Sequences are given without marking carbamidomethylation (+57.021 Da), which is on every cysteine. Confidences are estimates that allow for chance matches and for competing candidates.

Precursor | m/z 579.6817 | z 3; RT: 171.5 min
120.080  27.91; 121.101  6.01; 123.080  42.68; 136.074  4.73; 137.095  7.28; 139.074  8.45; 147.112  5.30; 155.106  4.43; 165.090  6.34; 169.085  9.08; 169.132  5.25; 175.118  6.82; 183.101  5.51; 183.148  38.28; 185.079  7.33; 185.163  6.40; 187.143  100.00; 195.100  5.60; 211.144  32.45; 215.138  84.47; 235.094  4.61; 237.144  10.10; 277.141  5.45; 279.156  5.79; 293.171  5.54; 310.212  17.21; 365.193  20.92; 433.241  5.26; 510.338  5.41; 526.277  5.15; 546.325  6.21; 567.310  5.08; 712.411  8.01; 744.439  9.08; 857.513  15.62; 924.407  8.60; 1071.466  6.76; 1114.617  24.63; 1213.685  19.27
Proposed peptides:
* TLVPLVEQLFSHLLK - 0.99
Calculated mass: 1736.0236 Da
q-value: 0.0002
Residues the ladder does not order: T1-L2, P4-L5, E7-Q8, F10-S11
Matched peaks: 187.14 (y3++), 215.14 (b2), 183.15 (PL-CO internal), 211.14 (PL internal), 120.08 (F immonium), 1114.62 (y9), 1213.69 (y10), 310.21 (LVP internal), 857.51 (y7), 744.44 (y6), 712.41 (y12++), 510.34 (y4), 147.11 (y1), 567.31 (PLVEQ internal)

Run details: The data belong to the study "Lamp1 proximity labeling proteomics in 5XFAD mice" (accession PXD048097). The sample comes from Mus musculus. Conditions of this sample: treatment: proximity labeling with Lamp1 bait. Digest: trypsin. Peptides were fragmented with HCD and the spectra were recorded on Q Exactive.